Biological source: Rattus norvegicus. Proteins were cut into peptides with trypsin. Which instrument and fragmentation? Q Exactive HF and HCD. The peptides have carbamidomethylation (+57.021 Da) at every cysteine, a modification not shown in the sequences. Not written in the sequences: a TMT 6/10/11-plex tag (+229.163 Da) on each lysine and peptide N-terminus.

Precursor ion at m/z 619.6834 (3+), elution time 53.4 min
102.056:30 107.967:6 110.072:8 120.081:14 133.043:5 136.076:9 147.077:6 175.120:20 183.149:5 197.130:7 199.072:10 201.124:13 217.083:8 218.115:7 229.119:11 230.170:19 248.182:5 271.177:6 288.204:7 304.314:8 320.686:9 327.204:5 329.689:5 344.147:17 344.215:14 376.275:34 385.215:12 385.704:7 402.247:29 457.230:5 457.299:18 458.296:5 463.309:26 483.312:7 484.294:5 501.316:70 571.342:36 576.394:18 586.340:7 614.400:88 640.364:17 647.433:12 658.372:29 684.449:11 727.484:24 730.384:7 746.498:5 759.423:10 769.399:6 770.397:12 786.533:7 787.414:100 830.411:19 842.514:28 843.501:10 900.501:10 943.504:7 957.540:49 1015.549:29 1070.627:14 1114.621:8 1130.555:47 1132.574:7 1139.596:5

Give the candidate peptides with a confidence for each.
NLNSEIDN(deam)ILVNLR
Probability: 0.99

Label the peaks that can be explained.
175.12: y1; 288.20: y2; 402.25: y3; 501.32: y4; 614.40: y5; 727.48: y6; 842.51: y7; 957.54: y8; 1070.63: y9; 344.22: b1; 457.30: b2; 571.34: b3; 658.37: b4; 787.41: b5; 900.50: b6; 1130.56: b8; 271.18: y2-NH3; 484.29: y4-NH3; 640.36: b4-H2O; 769.40: b5-H2O; 770.40: b5-NH3; 759.42: a5; 199.07: int SE-H2O; 201.12: int ID-CO; 217.08: int SE; 229.12: int ID; 327.20: int LVN; 344.15: int IDN(deam); 457.23: int IDN(deam)I; 102.06: immonium E; 230.17: intact tag